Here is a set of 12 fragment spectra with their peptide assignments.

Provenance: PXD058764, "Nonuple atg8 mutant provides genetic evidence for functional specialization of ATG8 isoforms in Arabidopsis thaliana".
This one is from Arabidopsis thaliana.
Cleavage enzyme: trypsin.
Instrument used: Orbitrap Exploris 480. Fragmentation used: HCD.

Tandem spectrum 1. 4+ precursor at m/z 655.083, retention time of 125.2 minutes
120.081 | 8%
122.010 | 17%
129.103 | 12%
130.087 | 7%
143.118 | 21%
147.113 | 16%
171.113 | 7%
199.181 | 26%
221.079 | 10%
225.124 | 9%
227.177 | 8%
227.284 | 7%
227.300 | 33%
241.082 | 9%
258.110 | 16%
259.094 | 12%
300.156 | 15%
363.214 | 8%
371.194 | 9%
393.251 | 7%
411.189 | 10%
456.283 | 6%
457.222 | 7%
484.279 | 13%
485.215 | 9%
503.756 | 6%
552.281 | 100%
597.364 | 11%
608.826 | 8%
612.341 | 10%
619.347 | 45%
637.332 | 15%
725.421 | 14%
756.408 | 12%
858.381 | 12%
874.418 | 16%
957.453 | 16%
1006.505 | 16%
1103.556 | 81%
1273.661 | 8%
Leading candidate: LLGEALQC[Methylthio]VEELGLPSYHPEFVK
Estimated probability: 99%
Formula: C119H185N27O35S2 | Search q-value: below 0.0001
Peak annotations: y9^2+ (552.281); y9 (1103.556); y5 (619.347); a2 (199.181); int LG-CO (143.118); b8 (874.418); y8 (1006.505); int GEA (258.110); y1 (147.113); int LGE (300.156); y11^2+ (637.332); b7 (725.421); b5 (484.279); int EE (259.094); y6 (756.408); y1-H2O (129.103); b6 (597.364); int PSYH (485.215); int LGEA (371.194); int EE-H2O (241.082); b2 (227.177); y11 (1273.661); y10^2+ (608.826); imm. F (120.081); y1-NH3 (130.087); y3 (393.251); int LG (171.113); y8^2+ (503.756); a5 (456.283)

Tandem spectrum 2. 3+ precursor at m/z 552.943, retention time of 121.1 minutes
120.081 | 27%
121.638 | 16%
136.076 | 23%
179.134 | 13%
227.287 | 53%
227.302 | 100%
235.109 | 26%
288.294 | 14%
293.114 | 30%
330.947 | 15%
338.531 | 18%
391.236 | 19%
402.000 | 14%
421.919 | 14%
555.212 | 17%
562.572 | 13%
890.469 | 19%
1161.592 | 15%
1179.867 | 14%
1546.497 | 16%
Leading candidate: DFYEVILQEEPFK
Estimated probability: 90%
Formula: C79H113N15O24 | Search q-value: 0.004
Peak annotations: imm. F (120.081); a2 (235.109); imm. Y (136.076); y7 (890.469); y3 (391.236); b4 (555.212)

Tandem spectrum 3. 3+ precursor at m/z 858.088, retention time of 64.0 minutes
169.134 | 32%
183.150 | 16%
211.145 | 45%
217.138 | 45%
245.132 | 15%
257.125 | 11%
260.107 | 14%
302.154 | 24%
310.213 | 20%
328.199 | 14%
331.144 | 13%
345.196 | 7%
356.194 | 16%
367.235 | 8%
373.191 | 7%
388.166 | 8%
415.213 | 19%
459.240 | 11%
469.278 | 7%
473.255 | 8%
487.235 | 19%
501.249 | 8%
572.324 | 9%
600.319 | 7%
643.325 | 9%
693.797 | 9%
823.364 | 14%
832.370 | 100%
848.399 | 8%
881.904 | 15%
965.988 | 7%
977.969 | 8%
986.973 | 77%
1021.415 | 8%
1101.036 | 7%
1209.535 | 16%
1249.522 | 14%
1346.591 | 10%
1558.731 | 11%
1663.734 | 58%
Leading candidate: IMGAAGVPLVPGYHGHEQDIDHMK
Estimated probability: 90%
Formula: C113H174N32O33S2 | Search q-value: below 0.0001
Peak annotations: y14^2+ (832.370); y17^2+ (986.973); y14 (1663.734); a2 (217.138); int PL (211.145); b3 (302.154); int VPL (310.213); y3 (415.213); int PL-CO (183.150); y10 (1209.535); y15^2+ (881.904); b2 (245.132); y14-H2O^2+ (823.364); int MGA (260.107); int MGAA (331.144); int GAAG (257.125); y11 (1346.591); y5 (643.325); a7 (572.324); int GVPL (367.235); y17-H2O^2+ (977.969); b6 (501.249); a6 (473.255); b7 (600.319); b4 (373.191); a4 (345.196)

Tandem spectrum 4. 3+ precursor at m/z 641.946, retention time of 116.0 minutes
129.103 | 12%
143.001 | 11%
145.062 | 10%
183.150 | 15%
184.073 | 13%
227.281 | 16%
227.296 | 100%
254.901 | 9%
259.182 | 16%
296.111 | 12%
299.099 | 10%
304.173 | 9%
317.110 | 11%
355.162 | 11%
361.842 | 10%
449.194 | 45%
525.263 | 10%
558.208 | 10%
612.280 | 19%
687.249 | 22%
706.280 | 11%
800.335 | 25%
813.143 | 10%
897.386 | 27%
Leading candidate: WPGAEAVGSGDPLEDFC[Methylthio]K
Estimated probability: 90%
Formula: C84H122N20O28S2 | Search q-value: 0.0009
Peak annotations: y7^2+ (449.194); y7 (897.386); y6 (800.335); y5 (687.249); b6 (612.280); y2 (296.111); y1-H2O (129.103); int PGAE (355.162); int GSGD (317.110); y4 (558.208)

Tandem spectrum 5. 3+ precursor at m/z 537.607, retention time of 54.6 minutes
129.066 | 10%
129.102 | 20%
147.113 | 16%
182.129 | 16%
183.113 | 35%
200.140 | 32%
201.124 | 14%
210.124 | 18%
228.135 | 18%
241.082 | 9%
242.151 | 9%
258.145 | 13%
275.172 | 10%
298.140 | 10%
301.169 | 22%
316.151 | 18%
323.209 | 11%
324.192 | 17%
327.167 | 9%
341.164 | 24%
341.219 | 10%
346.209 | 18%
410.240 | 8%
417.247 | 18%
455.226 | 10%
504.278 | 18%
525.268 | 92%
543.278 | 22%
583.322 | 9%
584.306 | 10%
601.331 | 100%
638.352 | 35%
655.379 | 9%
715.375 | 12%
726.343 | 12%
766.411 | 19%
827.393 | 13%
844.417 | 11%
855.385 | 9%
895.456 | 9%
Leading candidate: [Gln->pyro-Glu]-QVLSDLQENPSAAQK
Estimated probability: 99%
Formula: C68H111N19O26 | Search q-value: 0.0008
Peak annotations: y6 (601.331); a2 (183.113); y6^2+ (301.169); y10^2+ (543.278); y1-H2O (129.102); y5 (504.278); y4 (417.247); int LSD (316.151); y3 (346.209); b3 (324.192); y1 (147.113); int LS (201.124); y2-NH3 (258.145); y8-NH3 (827.393); y7 (715.375); y8 (844.417); y2 (275.172); int PSAAQ (455.226); y6-NH3 (584.306); int LSD-H2O (298.140); int LQ (242.151); int PSAA (327.167); y6-H2O (583.322)

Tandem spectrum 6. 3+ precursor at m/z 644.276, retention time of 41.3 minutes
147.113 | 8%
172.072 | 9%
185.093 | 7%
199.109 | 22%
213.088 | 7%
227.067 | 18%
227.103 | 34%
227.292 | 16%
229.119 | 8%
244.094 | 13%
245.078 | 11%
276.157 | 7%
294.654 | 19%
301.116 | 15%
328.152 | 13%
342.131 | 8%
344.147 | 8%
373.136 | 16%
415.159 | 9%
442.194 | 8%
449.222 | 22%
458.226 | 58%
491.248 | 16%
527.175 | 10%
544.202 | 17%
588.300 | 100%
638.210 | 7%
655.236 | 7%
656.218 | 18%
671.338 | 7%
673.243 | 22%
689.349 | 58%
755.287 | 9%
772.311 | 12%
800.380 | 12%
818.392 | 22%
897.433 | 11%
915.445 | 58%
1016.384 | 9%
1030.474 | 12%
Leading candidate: NGENEEVEDPETPSQEK
Estimated probability: 99%
Formula: C77H119N21O37 | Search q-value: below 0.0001
Peak annotations: y5 (588.300); y8 (915.445); y8^2+ (458.226); y6 (689.349); int PE (227.103); y7 (818.392); y8-H2O^2+ (449.222); int TP (199.109); b6 (673.243); y5^2+ (294.654); int ED-H2O (227.067); b6-NH3 (656.218); b5 (544.202); int ENE (373.136); y4 (491.248); b3 (301.116); int PET (328.152); int EN (244.094); y7-H2O (800.380); y9 (1030.474); b7 (772.311); int ED (245.078); y8-H2O (897.433); b5-NH3 (527.175); b2 (172.072); b9 (1016.384); b7-NH3 (755.287); b4 (415.159); int EV (229.119); int PSQE (442.194); y1 (147.113); int EDP (342.131); int VED (344.147); int PS (185.093); b6-H2O (655.236); y2 (276.157); int DP (213.088); y6-H2O (671.338)

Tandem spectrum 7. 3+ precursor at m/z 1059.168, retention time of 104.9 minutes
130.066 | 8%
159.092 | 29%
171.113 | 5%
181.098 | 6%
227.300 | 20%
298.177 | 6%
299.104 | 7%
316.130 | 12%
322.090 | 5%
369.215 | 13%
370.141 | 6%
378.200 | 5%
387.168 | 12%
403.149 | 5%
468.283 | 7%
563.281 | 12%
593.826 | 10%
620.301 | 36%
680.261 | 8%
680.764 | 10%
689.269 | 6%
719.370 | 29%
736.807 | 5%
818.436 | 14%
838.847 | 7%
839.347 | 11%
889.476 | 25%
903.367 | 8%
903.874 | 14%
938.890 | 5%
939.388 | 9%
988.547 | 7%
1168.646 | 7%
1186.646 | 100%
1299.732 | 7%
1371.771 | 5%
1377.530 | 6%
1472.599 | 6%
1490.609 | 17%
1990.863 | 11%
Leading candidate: AC[Methylthio]TVLGDHGGEGM[Oxidation]SLWEALPTVAVVGGQSSGK
Estimated probability: 90%
Formula: C134H215N37O46S3 | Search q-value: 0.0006
Peak annotations: y13 (1186.646); y7 (620.301); y8 (719.370); imm. W (159.092); y10 (889.476); b15 (1490.609); y9 (818.436); b17^2+ iso1 (903.874); int PTVA (369.215); int WE (316.130); int WEA (387.168); y6 (563.281); b16^2+ iso1 (839.347); b14-H2O^2+ iso1 (680.764); y13^2+ (593.826); b10-H2O (939.388); b14-H2O^2+ (680.261); b17^2+ (903.367); int PTVAV (468.283); b16^2+ (838.847); y11 (988.547); y14 (1299.732); b14^2+ (689.269); b15-H2O (1472.599); int PTV (298.177); b14 (1377.530); b3 (322.090); b4-H2O (403.149); b15-H2O^2+ (736.807); b18^2+ (938.890); int LG (171.113); y4 (378.200)

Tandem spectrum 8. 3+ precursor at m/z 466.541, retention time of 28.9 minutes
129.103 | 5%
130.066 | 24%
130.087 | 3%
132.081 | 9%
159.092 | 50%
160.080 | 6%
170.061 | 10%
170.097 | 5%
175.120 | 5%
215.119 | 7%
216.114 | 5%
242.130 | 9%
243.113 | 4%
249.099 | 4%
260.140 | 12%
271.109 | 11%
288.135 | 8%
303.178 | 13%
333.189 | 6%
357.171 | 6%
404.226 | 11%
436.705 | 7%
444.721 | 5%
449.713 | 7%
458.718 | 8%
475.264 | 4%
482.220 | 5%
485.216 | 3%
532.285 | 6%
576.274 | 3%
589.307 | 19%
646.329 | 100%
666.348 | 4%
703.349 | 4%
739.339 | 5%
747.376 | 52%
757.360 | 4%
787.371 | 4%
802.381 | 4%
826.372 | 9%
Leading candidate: MTTTHSYTGDQR
Estimated probability: 90%
Formula: C56H88N18O22S | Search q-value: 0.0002
Peak annotations: y2 (303.178); y7 (826.372); y8^2+ (482.220); y1 (175.120); y6 (739.339); y5 (576.274)

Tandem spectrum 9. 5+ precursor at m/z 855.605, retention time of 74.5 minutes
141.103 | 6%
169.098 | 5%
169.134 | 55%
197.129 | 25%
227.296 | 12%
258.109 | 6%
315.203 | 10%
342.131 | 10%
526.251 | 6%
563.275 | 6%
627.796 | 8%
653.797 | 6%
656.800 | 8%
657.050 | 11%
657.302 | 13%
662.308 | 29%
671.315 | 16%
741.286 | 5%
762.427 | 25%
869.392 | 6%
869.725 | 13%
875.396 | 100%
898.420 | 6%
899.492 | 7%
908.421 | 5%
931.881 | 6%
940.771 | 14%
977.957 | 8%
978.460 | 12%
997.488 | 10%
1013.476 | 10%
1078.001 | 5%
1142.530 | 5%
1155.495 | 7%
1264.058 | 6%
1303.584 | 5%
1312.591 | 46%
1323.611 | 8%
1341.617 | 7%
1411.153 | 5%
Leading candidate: APEDLKDEVQESIPVPDEQEASEDHDEVMLHPVHNPAK
Estimated probability: 90%
Formula: C182H281N49O68S | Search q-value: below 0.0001
Peak annotations: y23^3+ (875.396); int PV-CO (169.134); y23^2+ (1312.591); b12-H2O^2+ (662.308); y7 (762.427); int PV (197.129); b12^2+ (671.315); y25^3+ (940.771); y26^3+ (978.460); b9 (997.488); y3 (315.203); y18^2+ (1013.476); int PED (342.131); y17^2+ (977.957); b12-H2O (1323.611); b11^2+ (627.796); b12 (1341.617); y8 (899.492); int QE (258.109); b10^2+ (563.275); b5 (526.251); y22^2+ (1264.058); a2 (141.103); b8 (898.420); y19^2+ (1078.001); b2 (169.098); y24^3+ (908.421); y23-H2O^2+ (1303.584)

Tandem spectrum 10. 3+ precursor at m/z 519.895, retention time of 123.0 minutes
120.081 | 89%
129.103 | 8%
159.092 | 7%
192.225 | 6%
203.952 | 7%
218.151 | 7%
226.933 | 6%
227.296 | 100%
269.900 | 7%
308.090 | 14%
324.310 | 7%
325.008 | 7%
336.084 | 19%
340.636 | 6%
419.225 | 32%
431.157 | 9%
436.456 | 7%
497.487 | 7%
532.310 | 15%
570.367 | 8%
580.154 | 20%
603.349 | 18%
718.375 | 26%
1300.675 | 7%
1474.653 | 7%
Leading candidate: C[Methylthio]WEDIFDAISNAK
Estimated probability: 99%
Formula: C68H100N16O22S2 | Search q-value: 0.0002
Peak annotations: imm. F (120.081); y4 (419.225); y7 (718.375); b4 (580.154); b2 (336.084); y6 (603.349); y5 (532.310); a2 (308.090); int WED (431.157); y1-H2O (129.103); imm. W (159.092); y2 (218.151)

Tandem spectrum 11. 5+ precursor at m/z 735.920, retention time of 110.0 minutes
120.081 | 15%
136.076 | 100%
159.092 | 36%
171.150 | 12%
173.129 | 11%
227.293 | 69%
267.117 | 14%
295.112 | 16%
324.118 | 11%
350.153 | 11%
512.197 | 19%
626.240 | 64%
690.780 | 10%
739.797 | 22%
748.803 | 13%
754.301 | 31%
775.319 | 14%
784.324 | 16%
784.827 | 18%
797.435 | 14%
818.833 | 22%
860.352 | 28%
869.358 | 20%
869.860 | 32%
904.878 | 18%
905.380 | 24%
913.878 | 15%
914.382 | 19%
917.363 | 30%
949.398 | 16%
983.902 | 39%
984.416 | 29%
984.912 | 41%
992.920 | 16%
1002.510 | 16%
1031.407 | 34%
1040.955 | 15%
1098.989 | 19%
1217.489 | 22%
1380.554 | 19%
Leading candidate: MYFLTAHHC[Methylthio]GMGTASTAASIVVYWNYQNSTC[Methylthio]R
Estimated probability: 90%
Formula: C159H235N43O46S6 | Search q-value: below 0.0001
Peak annotations: imm. Y (136.076); y5 (626.240); b19-H2O^2+ (983.902); imm. W (159.092); y8 (1031.407); b16-H2O^2+ iso1 (869.860); y6 (754.301); y7 (917.363); b17-H2O^2+ iso1 (905.380); b13-H2O^2+ (739.797); b15-H2O^2+ (818.833); y9 (1217.489); b16-H2O^2+ (869.358); b17^2+ iso1 (914.382); y10 (1380.554); b21^2+ (1098.989); y4 (512.197); b14^2+ iso1 (784.827); b17-H2O^2+ (904.878); b2 (295.112); b19^2+ (992.920); b14^2+ (784.324); b18^2+ (949.398); imm. F (120.081); b17^2+ (913.878); a2 (267.117); b14-H2O^2+ (775.319); b13^2+ (748.803); y2 (324.118); int YW (350.153); y10^2+ (690.780)

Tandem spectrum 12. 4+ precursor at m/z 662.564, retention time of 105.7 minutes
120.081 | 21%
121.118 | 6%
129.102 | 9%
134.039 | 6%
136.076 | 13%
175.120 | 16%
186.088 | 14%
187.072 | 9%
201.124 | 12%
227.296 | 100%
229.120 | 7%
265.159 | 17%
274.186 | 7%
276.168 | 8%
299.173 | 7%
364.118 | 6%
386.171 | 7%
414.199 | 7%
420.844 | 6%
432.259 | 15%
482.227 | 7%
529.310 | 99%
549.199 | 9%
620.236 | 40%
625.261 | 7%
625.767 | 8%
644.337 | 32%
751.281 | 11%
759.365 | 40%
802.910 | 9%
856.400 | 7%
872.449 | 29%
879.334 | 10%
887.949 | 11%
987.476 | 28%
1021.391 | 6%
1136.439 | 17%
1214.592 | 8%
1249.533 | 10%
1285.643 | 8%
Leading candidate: M[Oxidation]SEGQAMQAGELIANLDLDDPSAVR
Estimated probability: 99%
Formula: C108H179N31O42S2 | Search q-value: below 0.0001
Peak annotations: y5 (529.310); y7 (759.365); b6 (620.236); y6 (644.337); y8 (872.449); y9 (987.476); y5^2+ (265.159); b11 (1136.439); y1 (175.120); y4 (432.259); int GQ (186.088); int LD-CO (201.124); b7 (751.281); b12 (1249.533); b8 (879.334); int EG (187.072); b5 (549.199); y12 (1285.643); int EGQA (386.171); int IAN (299.173); int ANLD (414.199); int LD (229.120); y2 (274.186); b3 (364.118)